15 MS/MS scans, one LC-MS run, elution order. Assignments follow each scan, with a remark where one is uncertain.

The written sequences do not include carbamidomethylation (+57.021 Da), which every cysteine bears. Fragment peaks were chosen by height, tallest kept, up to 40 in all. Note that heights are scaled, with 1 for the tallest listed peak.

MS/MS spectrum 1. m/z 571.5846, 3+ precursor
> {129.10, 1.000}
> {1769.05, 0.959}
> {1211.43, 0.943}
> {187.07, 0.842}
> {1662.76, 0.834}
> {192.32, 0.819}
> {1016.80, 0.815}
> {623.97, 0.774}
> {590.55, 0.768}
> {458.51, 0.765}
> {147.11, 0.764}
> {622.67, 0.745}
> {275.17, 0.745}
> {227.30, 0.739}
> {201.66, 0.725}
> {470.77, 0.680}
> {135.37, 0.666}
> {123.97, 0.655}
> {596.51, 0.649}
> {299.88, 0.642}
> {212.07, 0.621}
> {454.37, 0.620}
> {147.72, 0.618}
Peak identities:
147.11	y1
275.17	y3
187.07	b2
129.10	y1-H2O
Possible sequences:
1. GEADAMAVDGGEAYTAGK	0.60

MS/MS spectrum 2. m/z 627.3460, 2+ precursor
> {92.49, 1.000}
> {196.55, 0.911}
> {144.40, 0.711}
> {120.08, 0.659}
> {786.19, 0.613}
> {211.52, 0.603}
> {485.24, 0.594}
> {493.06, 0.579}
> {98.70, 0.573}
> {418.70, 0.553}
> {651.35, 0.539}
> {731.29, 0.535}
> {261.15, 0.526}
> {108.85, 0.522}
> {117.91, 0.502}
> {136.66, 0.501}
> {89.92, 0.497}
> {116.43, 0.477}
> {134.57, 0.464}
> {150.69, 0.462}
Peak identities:
261.15	y2
485.24	y4
Possible sequences:
1. ITLQDVVSHNK	0.60

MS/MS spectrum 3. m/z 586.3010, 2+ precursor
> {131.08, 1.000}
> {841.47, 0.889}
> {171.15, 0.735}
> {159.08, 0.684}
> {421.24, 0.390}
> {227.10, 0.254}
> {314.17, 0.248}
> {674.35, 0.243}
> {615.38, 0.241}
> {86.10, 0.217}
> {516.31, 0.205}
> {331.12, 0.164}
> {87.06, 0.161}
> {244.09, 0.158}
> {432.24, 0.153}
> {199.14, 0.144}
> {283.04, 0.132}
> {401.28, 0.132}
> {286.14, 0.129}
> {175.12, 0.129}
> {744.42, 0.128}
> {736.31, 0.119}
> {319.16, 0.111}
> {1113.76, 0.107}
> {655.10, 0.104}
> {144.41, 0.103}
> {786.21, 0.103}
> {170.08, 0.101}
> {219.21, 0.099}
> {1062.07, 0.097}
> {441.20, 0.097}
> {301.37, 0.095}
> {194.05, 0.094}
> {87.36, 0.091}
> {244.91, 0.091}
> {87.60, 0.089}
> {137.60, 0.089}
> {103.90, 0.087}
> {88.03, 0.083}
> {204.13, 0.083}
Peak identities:
175.12	y1
401.28	y3
516.31	y4
615.38	y5
744.42	y6
841.47	y7
421.24	y7 2+
159.08	b2
331.12	b4
131.08	a2
227.10	int PE
244.09	int AGD
441.20	int DPEV
86.10	immonium L/I
Possible sequences:
1. SAGDPEVDIIR	0.99
PTMs: none
Share of listed intensity explained: 56%
Cleavages seen: 7 of 10

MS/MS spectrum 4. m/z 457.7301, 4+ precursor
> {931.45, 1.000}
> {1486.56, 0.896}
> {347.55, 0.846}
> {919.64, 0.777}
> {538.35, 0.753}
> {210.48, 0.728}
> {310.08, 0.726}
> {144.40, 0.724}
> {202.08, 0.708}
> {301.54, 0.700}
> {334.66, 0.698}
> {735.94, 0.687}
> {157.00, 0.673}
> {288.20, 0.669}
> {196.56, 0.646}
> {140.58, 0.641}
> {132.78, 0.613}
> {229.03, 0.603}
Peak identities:
288.20	y2
538.35	y4
931.45	y7
Possible sequences:
1. GDERLPAGTDDYIHIR	0.60

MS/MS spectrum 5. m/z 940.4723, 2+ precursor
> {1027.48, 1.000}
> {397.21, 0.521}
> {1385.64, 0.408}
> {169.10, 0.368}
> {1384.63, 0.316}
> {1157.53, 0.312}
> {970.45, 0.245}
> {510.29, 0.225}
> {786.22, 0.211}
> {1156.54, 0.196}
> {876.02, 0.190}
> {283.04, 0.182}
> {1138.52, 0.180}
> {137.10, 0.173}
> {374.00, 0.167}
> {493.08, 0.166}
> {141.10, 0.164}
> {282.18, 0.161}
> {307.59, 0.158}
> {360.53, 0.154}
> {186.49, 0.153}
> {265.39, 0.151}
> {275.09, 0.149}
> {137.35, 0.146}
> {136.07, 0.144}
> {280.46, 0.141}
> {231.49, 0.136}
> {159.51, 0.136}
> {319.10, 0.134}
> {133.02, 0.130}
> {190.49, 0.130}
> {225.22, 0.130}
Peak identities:
970.45	y9
1027.48	y10
1156.54	y11
1384.63	y13
1138.52	y11-H2O
282.18	int PAI
397.21	int PAID
510.29	int PAIDI
1385.64	y13 isotope
Possible sequences:
1. LTPAIDIEGPDTNNQGPK	0.60

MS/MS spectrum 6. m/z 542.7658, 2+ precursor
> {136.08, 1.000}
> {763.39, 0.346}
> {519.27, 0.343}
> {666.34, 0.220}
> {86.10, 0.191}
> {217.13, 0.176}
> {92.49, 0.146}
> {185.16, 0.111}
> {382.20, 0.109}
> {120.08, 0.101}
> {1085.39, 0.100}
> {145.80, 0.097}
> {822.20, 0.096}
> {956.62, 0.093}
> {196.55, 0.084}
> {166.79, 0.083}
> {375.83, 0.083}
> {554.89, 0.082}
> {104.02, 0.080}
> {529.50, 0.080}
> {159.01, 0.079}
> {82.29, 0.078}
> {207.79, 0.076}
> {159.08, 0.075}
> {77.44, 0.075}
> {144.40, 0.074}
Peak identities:
519.27	y5
666.34	y6
763.39	y7
382.20	y7 2+
159.08	b2
120.08	immonium F
136.08	immonium Y
Possible sequences:
1. TGYPFGGMVR	0.90
PTMs: none
Share of listed intensity explained: 54%
Cleavages seen: 4 of 9

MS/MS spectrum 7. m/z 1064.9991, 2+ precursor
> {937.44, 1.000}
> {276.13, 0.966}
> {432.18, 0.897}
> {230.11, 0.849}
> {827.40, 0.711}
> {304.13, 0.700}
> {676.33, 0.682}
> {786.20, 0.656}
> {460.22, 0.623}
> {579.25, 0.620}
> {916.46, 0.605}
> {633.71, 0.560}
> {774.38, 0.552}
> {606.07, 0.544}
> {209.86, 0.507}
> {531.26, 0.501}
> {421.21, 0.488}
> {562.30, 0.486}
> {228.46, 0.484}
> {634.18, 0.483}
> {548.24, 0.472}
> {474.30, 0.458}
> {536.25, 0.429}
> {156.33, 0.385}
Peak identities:
304.13	y3
432.18	y4
579.25	y5
460.22	b4-H2O
531.26	b5-H2O
774.38	b8-H2O
916.46	b10-H2O
230.11	int SAA
Possible sequences:
1. TFQTAAATAATSAAQGTFQGNN	0.60

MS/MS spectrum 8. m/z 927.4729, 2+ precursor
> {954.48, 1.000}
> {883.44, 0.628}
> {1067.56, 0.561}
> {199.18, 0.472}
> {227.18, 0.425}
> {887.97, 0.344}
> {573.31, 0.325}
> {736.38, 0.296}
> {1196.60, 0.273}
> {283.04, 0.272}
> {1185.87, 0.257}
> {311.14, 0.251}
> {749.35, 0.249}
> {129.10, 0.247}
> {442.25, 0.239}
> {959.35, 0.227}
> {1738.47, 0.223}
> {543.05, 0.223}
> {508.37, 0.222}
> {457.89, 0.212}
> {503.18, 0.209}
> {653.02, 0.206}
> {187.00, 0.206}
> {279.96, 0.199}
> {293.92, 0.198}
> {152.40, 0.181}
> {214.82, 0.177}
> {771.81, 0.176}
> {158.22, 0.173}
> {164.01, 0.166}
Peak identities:
573.31	y5
736.38	y6
883.44	y7
954.48	y8
1067.56	y9
1196.60	y10
227.18	b2
199.18	a2
311.14	int FY
Possible sequences:
1. LITNSEEIAFYNGNLR	0.90
PTMs: none
Share of listed intensity explained: 48%
Cleavages seen: 7 of 15

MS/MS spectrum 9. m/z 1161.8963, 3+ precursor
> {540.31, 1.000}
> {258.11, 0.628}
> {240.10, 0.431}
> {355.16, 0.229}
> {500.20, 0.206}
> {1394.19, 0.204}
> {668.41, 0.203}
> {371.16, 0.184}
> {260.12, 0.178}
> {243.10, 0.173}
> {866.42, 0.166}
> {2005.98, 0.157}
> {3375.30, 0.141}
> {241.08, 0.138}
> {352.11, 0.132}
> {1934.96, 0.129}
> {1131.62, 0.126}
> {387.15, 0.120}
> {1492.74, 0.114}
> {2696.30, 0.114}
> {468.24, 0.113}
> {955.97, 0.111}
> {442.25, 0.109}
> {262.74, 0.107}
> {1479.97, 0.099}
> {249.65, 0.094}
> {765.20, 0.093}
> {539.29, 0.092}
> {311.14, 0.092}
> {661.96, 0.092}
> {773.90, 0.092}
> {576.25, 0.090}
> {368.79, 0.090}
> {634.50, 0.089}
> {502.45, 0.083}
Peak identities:
540.31	y5
668.41	y6
1131.62	y10
1934.96	y18
2005.98	y19
1492.74	y28 2+
243.10	b2
371.16	b3
500.20	b4
355.16	int QEP
387.15	int EQE
468.24	int PEQL
Possible sequences:
1. (ac)-AEQEPTPEQLAEIAAANEESTTSVNYKPPAQK	0.90
PTMs: acetylation on the N-terminus
Share of listed intensity explained: 44%
Cleavages seen: 8 of 31

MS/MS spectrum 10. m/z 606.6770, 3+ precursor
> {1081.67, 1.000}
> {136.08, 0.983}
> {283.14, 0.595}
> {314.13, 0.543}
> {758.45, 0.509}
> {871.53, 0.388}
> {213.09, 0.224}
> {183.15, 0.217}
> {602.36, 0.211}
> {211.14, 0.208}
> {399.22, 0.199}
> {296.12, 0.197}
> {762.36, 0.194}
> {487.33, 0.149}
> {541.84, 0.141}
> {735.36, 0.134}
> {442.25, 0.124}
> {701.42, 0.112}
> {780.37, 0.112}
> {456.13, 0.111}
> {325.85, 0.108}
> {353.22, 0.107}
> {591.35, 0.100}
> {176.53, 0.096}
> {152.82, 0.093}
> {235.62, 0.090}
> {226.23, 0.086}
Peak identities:
487.33	y4
602.36	y5
701.42	y6
758.45	y7
871.53	y8
1081.67	y10
283.14	a2
183.15	int IP-CO
211.14	int IP
213.09	int PD
296.12	int PDT-H2O
314.13	int PDT
399.22	int VDAL
136.08	immonium Y
Possible sequences:
1. YFPDTIPLIGVDALKR	0.90
PTMs: none
Share of listed intensity explained: 79%
Cleavages seen: 6 of 15

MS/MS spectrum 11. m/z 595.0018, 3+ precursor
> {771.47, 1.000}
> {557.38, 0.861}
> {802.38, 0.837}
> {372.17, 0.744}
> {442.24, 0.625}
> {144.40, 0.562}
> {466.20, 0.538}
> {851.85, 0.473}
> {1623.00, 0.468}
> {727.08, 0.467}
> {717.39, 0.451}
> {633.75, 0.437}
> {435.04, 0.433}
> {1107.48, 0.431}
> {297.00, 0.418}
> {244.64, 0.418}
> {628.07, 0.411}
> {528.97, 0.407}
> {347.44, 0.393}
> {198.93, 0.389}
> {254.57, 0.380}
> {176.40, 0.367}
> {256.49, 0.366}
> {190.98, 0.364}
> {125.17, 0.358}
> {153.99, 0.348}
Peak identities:
557.38	y5
771.47	y7
372.17	b3
802.38	b7
Possible sequences:
1. SHFLPGYPLDVVALVR	0.90
PTMs: none
Share of listed intensity explained: 27%
Cleavages seen: 4 of 15

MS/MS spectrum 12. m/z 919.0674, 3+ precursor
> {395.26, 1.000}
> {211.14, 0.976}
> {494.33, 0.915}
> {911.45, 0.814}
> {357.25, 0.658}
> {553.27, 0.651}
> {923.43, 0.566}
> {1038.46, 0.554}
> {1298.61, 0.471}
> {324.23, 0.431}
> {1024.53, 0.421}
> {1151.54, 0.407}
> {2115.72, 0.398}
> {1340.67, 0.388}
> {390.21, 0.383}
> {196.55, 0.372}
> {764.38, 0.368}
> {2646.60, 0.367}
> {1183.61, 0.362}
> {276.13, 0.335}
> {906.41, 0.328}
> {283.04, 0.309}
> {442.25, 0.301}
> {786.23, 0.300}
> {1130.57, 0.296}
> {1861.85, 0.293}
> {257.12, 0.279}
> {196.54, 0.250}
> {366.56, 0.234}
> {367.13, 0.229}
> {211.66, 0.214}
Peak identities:
390.21	y3
553.27	y4
923.43	y7
1038.46	y8
1151.54	y9
1298.61	y10
906.41	y7-NH3
Possible sequences:
1. SSDTENGFDTFQQFLDNQQYTNR	0.90
PTMs: none
Share of listed intensity explained: 24%
Cleavages seen: 6 of 22

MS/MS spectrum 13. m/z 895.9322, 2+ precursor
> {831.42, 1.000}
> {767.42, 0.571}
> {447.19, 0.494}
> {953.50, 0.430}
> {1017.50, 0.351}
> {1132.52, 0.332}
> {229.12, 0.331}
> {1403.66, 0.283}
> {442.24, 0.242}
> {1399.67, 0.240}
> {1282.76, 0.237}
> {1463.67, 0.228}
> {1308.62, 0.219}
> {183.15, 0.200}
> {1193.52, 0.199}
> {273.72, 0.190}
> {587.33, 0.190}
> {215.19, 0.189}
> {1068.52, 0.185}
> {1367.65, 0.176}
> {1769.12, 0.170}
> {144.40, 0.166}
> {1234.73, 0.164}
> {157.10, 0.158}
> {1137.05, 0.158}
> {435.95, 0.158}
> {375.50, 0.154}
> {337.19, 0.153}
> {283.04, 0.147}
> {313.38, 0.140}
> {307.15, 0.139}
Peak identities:
587.33	y5
831.42	y7
1017.50	y8
1132.52	y9
1463.67	y12
229.12	b2
767.42	y7-CH4SO
953.50	y8-CH4SO
1068.52	y9-CH4SO
1399.67	y12-CH4SO
1308.62	b12-CH4SO
447.19	int PSFD
Possible sequences:
1. LDVPSFDWPM(ox)APFPR	0.90
PTMs: oxidation on M10
Share of listed intensity explained: 57%
Cleavages seen: 6 of 14

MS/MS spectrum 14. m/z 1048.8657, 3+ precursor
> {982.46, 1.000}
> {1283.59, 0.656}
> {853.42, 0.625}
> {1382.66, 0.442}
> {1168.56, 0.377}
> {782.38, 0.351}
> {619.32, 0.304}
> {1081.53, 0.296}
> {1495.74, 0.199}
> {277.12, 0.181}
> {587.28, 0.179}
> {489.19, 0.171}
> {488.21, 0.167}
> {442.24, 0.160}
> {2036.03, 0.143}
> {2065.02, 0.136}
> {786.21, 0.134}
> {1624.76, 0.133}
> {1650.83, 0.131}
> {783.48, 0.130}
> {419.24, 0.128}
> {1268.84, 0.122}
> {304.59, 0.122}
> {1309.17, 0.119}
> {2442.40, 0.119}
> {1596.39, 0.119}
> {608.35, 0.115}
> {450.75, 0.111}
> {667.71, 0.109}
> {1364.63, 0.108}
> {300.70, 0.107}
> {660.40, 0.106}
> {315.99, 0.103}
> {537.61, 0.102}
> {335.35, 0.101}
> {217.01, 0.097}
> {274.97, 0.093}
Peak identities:
419.24	y3
619.32	y5
782.38	y6
853.42	y7
1081.53	y9
1168.56	y10
1283.59	y11
1382.66	y12
1495.74	y13
488.21	b4-H2O
489.19	b4-NH3
587.28	b5-H2O
277.12	int FE
Possible sequences:
1. QTFEVETFKPLTVEIVDSVEAYAEMLR	0.90
PTMs: none
Share of listed intensity explained: 52%
Cleavages seen: 9 of 26

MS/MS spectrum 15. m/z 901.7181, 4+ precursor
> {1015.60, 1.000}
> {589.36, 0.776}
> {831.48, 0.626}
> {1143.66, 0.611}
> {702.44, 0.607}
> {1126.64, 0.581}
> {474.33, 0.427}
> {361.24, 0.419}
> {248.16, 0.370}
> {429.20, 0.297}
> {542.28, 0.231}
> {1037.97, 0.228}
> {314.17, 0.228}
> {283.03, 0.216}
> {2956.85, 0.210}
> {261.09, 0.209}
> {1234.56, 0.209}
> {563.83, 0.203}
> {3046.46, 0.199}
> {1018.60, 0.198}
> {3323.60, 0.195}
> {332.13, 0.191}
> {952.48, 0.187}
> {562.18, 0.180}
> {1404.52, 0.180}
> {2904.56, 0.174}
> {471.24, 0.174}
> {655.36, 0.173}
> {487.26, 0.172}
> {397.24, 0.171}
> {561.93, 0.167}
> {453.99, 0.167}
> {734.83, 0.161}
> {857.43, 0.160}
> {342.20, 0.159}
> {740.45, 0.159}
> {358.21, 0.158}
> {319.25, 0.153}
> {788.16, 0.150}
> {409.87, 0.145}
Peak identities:
248.16	y2
361.24	y3
474.33	y4
589.36	y5
702.44	y6
831.48	y7
1015.60	y9
1143.66	y10
358.21	b3
487.26	b4
1126.64	y10-NH3
1037.97	b19-H2O 2+
261.09	int ME
314.17	int IAE
332.13	int MEA
342.20	int IDL
429.20	int AEID
471.24	int EIDL
Possible sequences:
1. LLMEADDATFEDTVHAFVSLAAIQIAEIDLLTK	0.90
PTMs: none
Share of listed intensity explained: 64%
Cleavages seen: 10 of 32

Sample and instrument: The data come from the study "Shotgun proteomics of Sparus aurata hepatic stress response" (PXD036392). Source organism: Sparus aurata. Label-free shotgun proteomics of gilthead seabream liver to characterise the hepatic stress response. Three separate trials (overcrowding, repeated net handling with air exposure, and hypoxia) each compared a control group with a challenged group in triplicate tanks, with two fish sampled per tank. Digestion was done with trypsin. The instrument used was Q Exactive.